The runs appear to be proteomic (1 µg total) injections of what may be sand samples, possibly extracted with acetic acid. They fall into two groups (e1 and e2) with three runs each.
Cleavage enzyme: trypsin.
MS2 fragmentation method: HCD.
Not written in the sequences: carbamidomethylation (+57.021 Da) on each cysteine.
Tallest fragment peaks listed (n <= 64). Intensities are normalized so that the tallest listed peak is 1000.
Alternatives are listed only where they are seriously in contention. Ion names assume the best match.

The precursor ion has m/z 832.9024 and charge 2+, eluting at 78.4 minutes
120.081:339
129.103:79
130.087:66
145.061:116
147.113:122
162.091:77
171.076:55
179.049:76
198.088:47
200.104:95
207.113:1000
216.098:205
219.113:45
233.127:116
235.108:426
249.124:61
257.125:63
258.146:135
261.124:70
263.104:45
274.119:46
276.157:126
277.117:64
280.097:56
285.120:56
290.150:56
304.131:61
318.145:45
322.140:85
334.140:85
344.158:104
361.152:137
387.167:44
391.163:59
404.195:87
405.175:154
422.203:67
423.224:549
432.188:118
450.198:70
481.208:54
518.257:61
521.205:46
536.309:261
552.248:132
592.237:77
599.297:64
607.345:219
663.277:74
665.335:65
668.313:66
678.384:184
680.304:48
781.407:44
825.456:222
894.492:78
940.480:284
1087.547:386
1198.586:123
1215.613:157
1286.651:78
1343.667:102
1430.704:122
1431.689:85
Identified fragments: [(147.113, "y1 +K"), (276.157, "y2 +E"), (423.224, "y3 +F"), (536.309, "y4 +I"), (607.345, "y5 +A"), (678.384, "y6 +A"), (825.456, "y7 +F"), (940.480, "y8 +D"), (1087.547, "y9 +F"), (1215.613, "y10 +Q"), (1286.651, "y11 +A"), (1343.667, "y12 +G"), (1430.704, "y13 +S"), (235.108, "b2 +SF"), (322.140, "b3 +S"), (450.198, "b5 +GA"), (129.103, "y1-H2O"), (130.087, "y1-NH3"), (258.146, "y2-H2O"), (1198.586, "y10-NH3"), (599.297, "y10-H2O^2"), (304.131, "b3-H2O"), (361.152, "b4-H2O"), (432.188, "b5-H2O"), (207.113, "a2"), (422.203, "a5"), (145.061, "internal-SG"), (198.088, "internal-SGA-H2O"), (200.104, "internal-AQ"), (216.098, "internal-SGA"), (219.113, "internal-FA"), (249.124, "internal-FE-CO"), (257.125, "internal-GAQ"), (263.104, "internal-FD"), (277.117, "internal-FE"), (290.150, "internal-FAA"), (334.140, "internal-DFA"), (344.158, "internal-SGAQ"), (391.163, "internal-QFD"), (404.195, "internal-GAQF"), (405.175, "internal-DFAA"), (481.208, "internal-FDFA"), (120.081, "F immonium")]
Best match: SFSGAQFDFAAIFEK
ID confidence: near certain, 99%
PTMs: none; Elemental formula: C79H109N17O23; Calculated monoisotopic mass: 1663.7882 Da; Precursor error: +1.2 ppm; Share of listed intensity explained: 83%; Backbone bonds with an ion: 13 of 14; Precursor neutral mass: 1663.790 Da; Specificity: one end was not made by the enzyme